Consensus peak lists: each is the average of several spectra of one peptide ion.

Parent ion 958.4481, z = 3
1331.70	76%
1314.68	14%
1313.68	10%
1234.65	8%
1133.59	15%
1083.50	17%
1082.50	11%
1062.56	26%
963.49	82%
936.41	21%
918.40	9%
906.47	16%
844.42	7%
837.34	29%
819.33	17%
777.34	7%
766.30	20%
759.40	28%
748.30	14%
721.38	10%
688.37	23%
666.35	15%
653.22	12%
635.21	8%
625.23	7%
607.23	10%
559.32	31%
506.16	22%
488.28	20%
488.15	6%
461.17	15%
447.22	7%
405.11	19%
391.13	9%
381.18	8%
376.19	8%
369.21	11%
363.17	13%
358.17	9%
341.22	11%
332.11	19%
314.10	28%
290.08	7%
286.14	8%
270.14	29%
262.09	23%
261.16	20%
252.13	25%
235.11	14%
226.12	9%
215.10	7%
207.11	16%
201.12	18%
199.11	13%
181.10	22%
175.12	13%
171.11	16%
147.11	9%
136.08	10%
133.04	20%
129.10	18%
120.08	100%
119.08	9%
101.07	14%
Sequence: TC(+57.02)EDFLAVDESFQPTAVGFAEALNNK
ID confidence: 99%
Mods: carbamidomethylation on C2 | Molecular formula: C126H189N31O44S | Protein match: Acid stress chaperone HdeA (hdeA, P0AES9) | Residues: 38-63
Annotated peaks: imm(Q) at 101.07, imm(F) at 120.08, y1-H2O at 129.10, imm(C(cam)) at 133.04, y1 at 147.11, internal-AV at 171.11, internal-PT-H2O at 181.10, internal-PT at 199.11, internal-SF-CO at 207.11, internal-VD at 215.10, internal-QP at 226.12, internal-SF at 235.11, internal-PTA-H2O at 252.13, y2 at 261.16, b2 at 262.09, internal-PTA at 270.14, internal-AVD at 286.14, internal-C(+57.02)E at 290.08, internal-DES-H2O at 314.10, internal-DES at 332.11, y3-NH3 at 358.17, internal-SFQ at 363.17, internal-PTAV at 369.21, internal-DFL at 376.19, b3 at 391.13, internal-C(+57.02)ED at 405.11, internal-DFLA at 447.22, b4-H2O at 488.15, y4 at 488.28, b4 at 506.16, y5 at 559.32, a5 at 625.23, b5-H2O at 635.21, b5 at 653.22, y13^2 at 666.35, y6 at 688.37, y14-H2O^2 at 721.38, b6-H2O at 748.30, y7 at 759.40, b6 at 766.30, b7-H2O at 819.33, b7 at 837.34, y8 at 906.47, b8-H2O at 918.40, b8 at 936.41, y9 at 963.49, y10 at 1062.56, y11 at 1133.59, y12 at 1234.65, y13-H2O at 1313.68, y13-NH3 at 1314.68, y13 at 1331.70

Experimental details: Sample origin: Escherichia coli. Fragmentation by HCD.